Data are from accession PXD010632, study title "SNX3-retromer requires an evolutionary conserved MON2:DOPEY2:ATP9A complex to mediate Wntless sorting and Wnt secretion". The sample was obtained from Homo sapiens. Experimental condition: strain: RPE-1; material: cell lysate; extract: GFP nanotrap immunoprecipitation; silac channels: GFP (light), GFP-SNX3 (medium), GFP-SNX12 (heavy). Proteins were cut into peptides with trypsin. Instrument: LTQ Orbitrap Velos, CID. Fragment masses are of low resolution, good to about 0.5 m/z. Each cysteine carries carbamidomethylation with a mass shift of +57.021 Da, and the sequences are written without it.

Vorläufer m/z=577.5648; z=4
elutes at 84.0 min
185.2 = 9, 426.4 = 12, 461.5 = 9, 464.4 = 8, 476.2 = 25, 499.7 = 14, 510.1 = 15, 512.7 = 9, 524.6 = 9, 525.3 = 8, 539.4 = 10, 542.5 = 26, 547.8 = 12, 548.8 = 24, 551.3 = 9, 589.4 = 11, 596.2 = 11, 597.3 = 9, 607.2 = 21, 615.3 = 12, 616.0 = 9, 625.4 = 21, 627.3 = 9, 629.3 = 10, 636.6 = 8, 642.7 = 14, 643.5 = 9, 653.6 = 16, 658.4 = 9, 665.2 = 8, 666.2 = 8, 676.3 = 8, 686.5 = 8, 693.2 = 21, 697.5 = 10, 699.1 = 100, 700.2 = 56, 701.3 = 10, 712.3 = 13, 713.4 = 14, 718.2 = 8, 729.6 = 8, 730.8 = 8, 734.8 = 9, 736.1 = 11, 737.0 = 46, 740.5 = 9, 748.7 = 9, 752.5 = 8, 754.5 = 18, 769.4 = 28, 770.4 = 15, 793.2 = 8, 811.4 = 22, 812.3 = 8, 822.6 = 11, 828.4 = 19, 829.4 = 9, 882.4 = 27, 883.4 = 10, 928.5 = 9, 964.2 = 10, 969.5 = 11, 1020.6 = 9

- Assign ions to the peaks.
  625.4 (y5); 811.4 (y7 +GE); 882.4 (y8 +A); 547.8 (y10++ +PD); 822.6 (y14++); 699.1 (y18+++); 737.0 (y19+++ +L); 464.4 (b4); 551.3 (b5 +S); 713.4 (b12++); 964.2 (b17++); 1020.6 (b18++ +L); 185.2 (a2); 812.3 (y7 isotope); 883.4 (y8 isotope)

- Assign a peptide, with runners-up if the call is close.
  - VLK[Label:13C(6)15N(2)]DSLHEK[Label:13C(6)15N(2)]FPDAGEDELLK[Label:13C(6)15N(2)] (confidence 99%)

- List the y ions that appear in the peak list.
  y5, y7, y8, y10, y14, y18 and y19.

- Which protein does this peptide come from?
  Ras GTPase-activating-like protein IQGAP1 (IQGAP1, P46940), residues 1166 to 1185.

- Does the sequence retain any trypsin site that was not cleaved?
  No site was missed.

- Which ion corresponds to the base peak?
  The identity of the m/z 699.1 peak is y18+++: the last 18 residues (KDSLHEKFPDAGEDELLK), charge 3+.